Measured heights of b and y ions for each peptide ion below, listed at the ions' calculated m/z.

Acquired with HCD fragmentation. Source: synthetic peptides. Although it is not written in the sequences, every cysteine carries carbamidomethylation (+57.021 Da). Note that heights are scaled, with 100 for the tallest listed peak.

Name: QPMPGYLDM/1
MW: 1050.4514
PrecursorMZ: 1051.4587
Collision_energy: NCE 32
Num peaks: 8
226.119 7 b2
265.085 6 y2
357.159 26 b3
378.169 5 y3
541.233 4 y4
695.307 100 y6
826.347 20 y7
902.408 12 b8

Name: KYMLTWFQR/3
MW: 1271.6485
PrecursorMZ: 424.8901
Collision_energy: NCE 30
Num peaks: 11
175.119 32 y1
225.627 8 y3^2
292.166 3 b2
303.178 34 y2
319.173 2 b5^2
423.206 13 b3
450.246 100 y3
536.290 17 b4
636.325 46 y4
637.338 26 b5
737.373 3 y5

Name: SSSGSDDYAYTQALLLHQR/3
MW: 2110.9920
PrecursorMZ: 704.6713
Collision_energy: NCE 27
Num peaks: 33
175.071 49 b2
175.119 8 y1
220.622 3 y3^2
262.103 2 b3
277.164 4 y4^2
303.178 16 y2
319.125 3 b4
333.706 2 y5^2
390.248 5 y6^2
406.157 4 b5
425.767 4 y7^2
440.236 35 y3
489.796 3 y8^2
540.320 15 y9^2
553.320 33 y4
621.851 33 y10^2
636.211 2 b7
657.370 48 y11^2
666.405 34 y5
738.902 39 y12^2
779.489 19 y6
796.415 36 y13^2
850.526 24 y7
853.928 48 y14^2
870.311 2 b9
897.444 49 y15^2
925.955 81 y16^2
969.471 100 y17^2
978.584 15 y8
1012.987 4 y18^2
1079.632 20 y9
1242.695 12 y10
1313.732 7 y11

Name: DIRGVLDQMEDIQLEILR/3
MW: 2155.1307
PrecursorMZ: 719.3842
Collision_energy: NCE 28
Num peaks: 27
175.119 71 y1
229.118 31 b2
288.203 31 y2
385.214 10 b7^2
385.219 10 b3
386.240 7 y6^2
401.287 30 y3
449.243 27 b8^2
514.763 10 b9^2
530.330 71 y4
541.309 26 b5
579.285 8 b10^2
636.798 24 b11^2
643.414 81 y5
654.393 52 b6
769.420 45 b7
771.472 97 y6
813.911 7 b14^2
884.556 29 y7
897.479 100 b8
999.583 55 y8
1028.519 30 b9
1128.626 49 y9
1157.562 20 b10
1259.666 18 y10
1272.589 53 b11
1385.673 10 b12

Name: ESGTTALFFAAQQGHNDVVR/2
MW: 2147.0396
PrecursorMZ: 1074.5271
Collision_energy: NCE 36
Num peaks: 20
175.119 29 y1
274.187 8 y2
373.256 51 y3
375.151 4 b4
488.283 14 y4
547.236 11 b6
602.326 13 y5
660.320 9 b7
739.385 17 y6
796.406 50 y7
807.388 7 b8
924.465 29 y8
1052.523 35 y9
1123.560 73 y10
1194.597 91 y11
1341.666 100 y12
1488.734 76 y13
1601.818 38 y14
1672.855 12 y15
1773.903 7 y16

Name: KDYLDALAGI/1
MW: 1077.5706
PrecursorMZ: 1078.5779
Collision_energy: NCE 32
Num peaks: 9
244.129 44 b2
260.160 4 y3
407.193 23 b3
520.277 44 b4
635.304 73 b5
706.341 97 b6
819.425 100 b7
890.462 76 b8
947.483 22 b9

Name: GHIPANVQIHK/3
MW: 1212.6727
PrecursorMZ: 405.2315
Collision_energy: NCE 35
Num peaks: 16
147.113 21 y1
195.088 100 b2
284.172 37 y2
308.172 83 b3
312.695 4 y5^2
397.256 13 y3
405.224 39 b4
453.761 14 y8^2
476.262 23 b5
525.314 20 y4
590.305 17 b6
624.383 12 y5
689.373 4 b7
738.426 8 y6
809.463 7 y7
906.516 4 y8

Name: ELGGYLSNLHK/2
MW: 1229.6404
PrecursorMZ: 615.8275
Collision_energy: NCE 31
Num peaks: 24
147.113 17 y1
243.134 22 b2
284.172 43 y2
299.669 1 y5^2
300.155 2 b3
356.211 5 y6^2
357.177 3 b4
397.256 11 y3
437.743 11 y7^2
466.253 12 y8^2
494.764 40 y9^2
511.299 15 y4
520.240 4 b5
551.306 11 y10^2
598.331 99 y5
633.324 1 b6
711.415 78 y6
834.399 1 b8
874.478 20 y7
931.500 19 y8
947.483 1 b9
988.521 100 y9
1084.542 3 b10
1101.605 2 y10

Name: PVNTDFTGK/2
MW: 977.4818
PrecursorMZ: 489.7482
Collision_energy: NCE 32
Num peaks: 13
147.113 9 y1
197.128 38 b2
204.134 19 y2
305.182 23 y3
311.171 11 b3
412.219 2 b4
452.250 19 y4
527.246 7 b5
567.277 12 y5
668.325 20 y6
674.314 2 b6
782.368 100 y7
881.436 47 y8

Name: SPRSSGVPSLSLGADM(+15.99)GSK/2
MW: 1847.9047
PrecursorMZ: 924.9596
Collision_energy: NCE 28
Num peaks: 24
147.113 4 y1
234.145 7 y2
291.166 17 y3
341.193 4 b3
438.202 50 y4
553.229 13 y5
572.279 4 b6
624.266 3 y6
671.347 100 b7
681.287 25 y7
794.371 16 y8
832.917 23 y17^2
851.907 4 b18^2
855.432 9 b9
881.403 28 y9
968.516 30 b10
994.487 5 y10
1055.548 16 b11
1168.632 24 b12
1178.572 52 y12
1225.654 5 b13
1296.691 13 b14
1411.718 42 b15
1558.753 3 b16

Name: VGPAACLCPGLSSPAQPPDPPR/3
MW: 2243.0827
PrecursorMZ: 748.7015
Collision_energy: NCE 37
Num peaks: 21
157.097 5 b2
175.119 25 y1
254.150 6 b3
272.172 5 y2
291.156 5 y5^2
325.187 6 b4
339.682 9 y6^2
369.224 100 y3
396.224 3 b5
484.251 2 y4
556.255 3 b6
581.304 5 y5
669.339 5 b7
678.357 31 y6
806.416 5 y7
829.370 7 b8
877.453 4 y8
974.505 18 y9
983.444 6 b10
1044.504 3 y20^2
1061.537 4 y10

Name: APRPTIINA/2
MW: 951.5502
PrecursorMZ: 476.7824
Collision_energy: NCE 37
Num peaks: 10
169.097 2 b2
204.098 21 y2
262.153 2 b5^2
317.182 1 y3
325.198 12 b3
422.251 1 b4
523.299 29 b5
636.383 100 b6
749.467 30 b7
863.510 3 b8

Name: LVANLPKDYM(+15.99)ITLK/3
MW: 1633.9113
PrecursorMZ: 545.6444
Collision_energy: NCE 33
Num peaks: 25
147.113 28 y1
213.160 65 b2
260.197 21 y2
284.197 4 b3
361.245 20 y3
398.240 8 b4
474.329 7 y4
514.278 9 y8^2
562.805 100 y9^2
581.302 1 b10^2
619.347 21 y10^2
621.364 4 y5
637.844 1 b11^2
676.368 13 y11^2
688.368 1 b12^2
711.887 96 y12^2
761.421 34 y13^2
784.427 9 y6
899.454 16 y7
1027.549 8 y8
1124.602 47 y9
1161.597 1 b10
1237.686 2 y10
1351.729 1 y11
1375.729 1 b12

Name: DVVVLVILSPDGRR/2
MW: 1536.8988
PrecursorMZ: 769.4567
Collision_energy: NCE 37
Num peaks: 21
175.119 47 y1
215.103 72 b2
314.171 100 b3
388.242 32 y3
400.722 5 y7^2
413.239 67 b4
457.264 6 y8^2
506.799 5 y9^2
526.324 41 b5
563.341 12 y10^2
600.321 2 y5
612.875 16 y11^2
625.392 19 b6
662.409 10 y12^2
687.353 7 y6
711.943 16 y13^2
738.476 3 b7
800.437 6 y7
913.521 3 y8
1012.590 6 y9
1125.674 3 y10